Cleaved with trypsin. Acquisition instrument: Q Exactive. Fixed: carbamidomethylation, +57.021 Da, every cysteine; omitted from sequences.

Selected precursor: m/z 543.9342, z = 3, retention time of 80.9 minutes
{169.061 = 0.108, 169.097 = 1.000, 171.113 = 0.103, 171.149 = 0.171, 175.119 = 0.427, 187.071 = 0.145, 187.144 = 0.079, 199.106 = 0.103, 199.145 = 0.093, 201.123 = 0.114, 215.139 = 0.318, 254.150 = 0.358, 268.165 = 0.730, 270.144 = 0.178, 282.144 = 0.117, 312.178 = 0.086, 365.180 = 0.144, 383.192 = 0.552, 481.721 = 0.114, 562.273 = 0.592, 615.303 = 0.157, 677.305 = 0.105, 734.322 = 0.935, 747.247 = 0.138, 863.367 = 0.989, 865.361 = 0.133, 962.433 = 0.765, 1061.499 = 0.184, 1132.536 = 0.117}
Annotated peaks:
169.061  b2-H2O
169.097  internal-PA
171.113  internal-GI
171.149  internal-VV-CO
175.119  y1
187.071  b2
187.144  internal-IT-CO
199.106  internal-TP
199.145  internal-VV
215.139  internal-IT
268.165  internal-PAV
270.144  internal-TPA
282.144  b3-H2O
312.178  y2
383.192  b4-H2O
481.721  y8^2+
562.273  y4
615.303  y11^2+
677.305  y5
734.322  y6
863.367  y7
962.433  y8
1061.499  y9
1132.536  y10
Putative IDs: {"EGITPAVVEGDSYHR": 0.99}
Modifications: none | Calculated monoisotopic mass: 1628.7794 Da | Explained intensity: 90% | Bonds covered: 11 of 14 | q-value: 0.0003 | Order not shown by the fragments: E1-G2, I3-T4, S12-Y13